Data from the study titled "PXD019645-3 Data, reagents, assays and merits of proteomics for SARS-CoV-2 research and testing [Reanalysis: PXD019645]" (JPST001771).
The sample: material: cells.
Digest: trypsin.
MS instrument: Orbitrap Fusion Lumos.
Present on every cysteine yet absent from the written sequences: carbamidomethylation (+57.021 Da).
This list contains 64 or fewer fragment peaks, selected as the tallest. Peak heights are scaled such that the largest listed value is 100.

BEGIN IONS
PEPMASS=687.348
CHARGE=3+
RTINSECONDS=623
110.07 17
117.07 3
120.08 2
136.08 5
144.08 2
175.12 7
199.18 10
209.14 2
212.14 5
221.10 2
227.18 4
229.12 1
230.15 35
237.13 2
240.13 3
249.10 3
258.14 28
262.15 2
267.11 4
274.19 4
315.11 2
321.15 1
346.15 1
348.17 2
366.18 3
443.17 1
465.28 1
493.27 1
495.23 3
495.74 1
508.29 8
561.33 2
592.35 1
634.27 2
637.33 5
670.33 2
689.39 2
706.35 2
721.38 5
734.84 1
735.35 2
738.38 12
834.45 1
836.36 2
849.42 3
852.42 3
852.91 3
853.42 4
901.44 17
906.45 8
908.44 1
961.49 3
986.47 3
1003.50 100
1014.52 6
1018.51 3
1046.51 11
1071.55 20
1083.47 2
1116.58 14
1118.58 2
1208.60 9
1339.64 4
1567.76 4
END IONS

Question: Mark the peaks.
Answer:
m/z 110.07: immonium H
m/z 136.08: immonium Y
m/z 175.12: y(1)
m/z 199.18: a(2)
m/z 227.18: b(2)
m/z 321.15: y(2)-NH3
m/z 348.17: int. EHV-H2O
m/z 366.18: int. EHV
m/z 465.28: a(4)
m/z 493.27: b(4)
m/z 508.29: y(4)
m/z 592.35: b(5)
m/z 637.33: y(5)
m/z 670.33: y(11)++
m/z 721.38: b(6)
m/z 734.84: y(12)++
m/z 738.38: y(6)
m/z 852.42: b(7)
m/z 852.91: y(14)++
m/z 901.44: y(7)
m/z 908.44: y(15)-H2O++
m/z 1014.52: y(8)
m/z 1018.51: a(9)
m/z 1046.51: b(9)
m/z 1071.55: y(9)
m/z 1208.60: y(10)
m/z 1339.64: y(11)
m/z 1567.76: y(13)

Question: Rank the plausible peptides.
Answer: LLEHVEMHGLYTEGLYR
Posterior probability: 0.99

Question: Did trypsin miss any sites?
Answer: Missed sites: 0.

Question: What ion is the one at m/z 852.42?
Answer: m/z 852.42 = b(7); the first 7 residues (LLEHVEM), charge 1+.

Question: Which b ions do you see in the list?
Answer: b2, b4, b5, b6, b7 and b9.

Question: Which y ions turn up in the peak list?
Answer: y1, y4, y5, y6, y7, y8, y9, y10, y11, y12, y13 and y14.